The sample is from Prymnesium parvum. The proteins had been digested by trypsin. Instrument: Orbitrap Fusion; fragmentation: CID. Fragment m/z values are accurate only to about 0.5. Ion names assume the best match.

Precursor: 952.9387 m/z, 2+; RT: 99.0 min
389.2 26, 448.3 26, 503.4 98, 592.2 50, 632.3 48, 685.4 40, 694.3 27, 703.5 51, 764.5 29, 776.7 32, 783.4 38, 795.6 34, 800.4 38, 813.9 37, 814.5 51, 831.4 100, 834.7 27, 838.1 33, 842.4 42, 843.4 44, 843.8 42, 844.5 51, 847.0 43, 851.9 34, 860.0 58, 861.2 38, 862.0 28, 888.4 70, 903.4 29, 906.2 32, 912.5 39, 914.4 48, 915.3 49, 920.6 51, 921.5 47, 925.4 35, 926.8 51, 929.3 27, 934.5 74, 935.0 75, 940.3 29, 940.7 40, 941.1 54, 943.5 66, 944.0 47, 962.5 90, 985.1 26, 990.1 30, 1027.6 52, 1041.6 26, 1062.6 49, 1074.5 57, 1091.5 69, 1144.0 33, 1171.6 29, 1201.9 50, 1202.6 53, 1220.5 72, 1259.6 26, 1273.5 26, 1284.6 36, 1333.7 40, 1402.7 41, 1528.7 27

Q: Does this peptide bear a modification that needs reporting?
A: None.

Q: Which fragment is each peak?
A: {"831.4": "y7", "503.4": "y4", "962.5": "y8", "1220.5": "y10", "1091.5": "y9", "943.5": "b8", "1074.5": "b9", "1202.6": "b10", "814.5": "b7", "703.5": "y6", "632.3": "y5", "944.0": "precursor-H2O 2+", "1402.7": "b12", "1333.7": "y11", "685.4": "b6", "389.2": "y3", "1273.5": "b11"}

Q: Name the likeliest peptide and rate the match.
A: GQWEALEEMQAENLTR
Match confidence: firm, 99%

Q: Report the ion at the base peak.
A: The signal at m/z 831.4 corresponds to y7, namely the last 7 residues (QAENLTR), charge 1+.

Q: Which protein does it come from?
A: NADP-dependent oxidoreductase domain-containing protein (AB1Y20_007645, A0AB34IWQ3), residues 174 to 189.